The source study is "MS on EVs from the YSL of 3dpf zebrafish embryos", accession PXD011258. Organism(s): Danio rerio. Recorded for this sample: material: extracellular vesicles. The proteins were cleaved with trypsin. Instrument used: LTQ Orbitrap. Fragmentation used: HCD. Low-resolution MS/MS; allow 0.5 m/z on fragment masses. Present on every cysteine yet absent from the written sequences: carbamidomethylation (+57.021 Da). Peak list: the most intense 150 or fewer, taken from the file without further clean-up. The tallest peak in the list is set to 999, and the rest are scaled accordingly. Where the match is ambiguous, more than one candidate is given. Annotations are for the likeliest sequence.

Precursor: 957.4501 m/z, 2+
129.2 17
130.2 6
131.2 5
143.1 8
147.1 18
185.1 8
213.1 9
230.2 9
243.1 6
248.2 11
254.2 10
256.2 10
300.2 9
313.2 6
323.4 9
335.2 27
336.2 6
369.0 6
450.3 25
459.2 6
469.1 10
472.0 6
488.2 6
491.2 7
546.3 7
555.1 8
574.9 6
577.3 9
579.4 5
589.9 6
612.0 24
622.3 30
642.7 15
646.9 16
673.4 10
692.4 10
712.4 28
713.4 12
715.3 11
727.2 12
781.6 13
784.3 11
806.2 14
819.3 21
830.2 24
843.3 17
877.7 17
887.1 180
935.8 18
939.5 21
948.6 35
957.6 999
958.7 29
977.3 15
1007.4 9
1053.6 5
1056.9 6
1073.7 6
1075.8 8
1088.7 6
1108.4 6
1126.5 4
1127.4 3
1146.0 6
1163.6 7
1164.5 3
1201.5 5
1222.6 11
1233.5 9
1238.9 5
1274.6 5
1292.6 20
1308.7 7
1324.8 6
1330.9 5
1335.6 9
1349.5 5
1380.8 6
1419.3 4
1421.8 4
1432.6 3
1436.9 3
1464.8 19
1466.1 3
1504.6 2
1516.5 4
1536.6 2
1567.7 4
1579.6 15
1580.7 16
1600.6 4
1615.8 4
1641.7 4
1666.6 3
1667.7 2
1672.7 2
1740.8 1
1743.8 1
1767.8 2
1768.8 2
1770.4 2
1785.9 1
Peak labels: 129.2 (y1-H2O), 147.1 (y1), 230.2 (y2-H2O), 248.2 (y2), 256.2 (b2), 335.2 (y3), 450.3 (y4), 579.4 (y5), 612.0 (b10^2), 622.3 (b5), 646.9 (y11^2), 692.4 (y6), 830.2 (y14^2), 887.1 (y15^2), 948.6 (precursor-H2O^2), 977.3 (b8), 1108.4 (b9), 1222.6 (b10), 1274.6 (y11-H2O), 1292.6 (y11), 1335.6 (b11), 1464.8 (b12), 1579.6 (b13), 1580.7 (b13 iso1), 1641.7 (y14-NH3), 1767.8 (b15), 1768.8 (b15 iso1)
Top candidate: [+26.0157]-DNPLRPEEMNLEDSTK
Match confidence: 85%
Runners-up: none found
Modified residues: an acetaldehyde adduct on the N-terminus
Monoisotopic mass: 1912.8837 Da
Precursor error: +1.0 ppm
Cleavages seen: 11 of 15
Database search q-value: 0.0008
Source protein: Calcium-transporting ATPase (atp2a1, Q642Z0)
Taxon: Danio rerio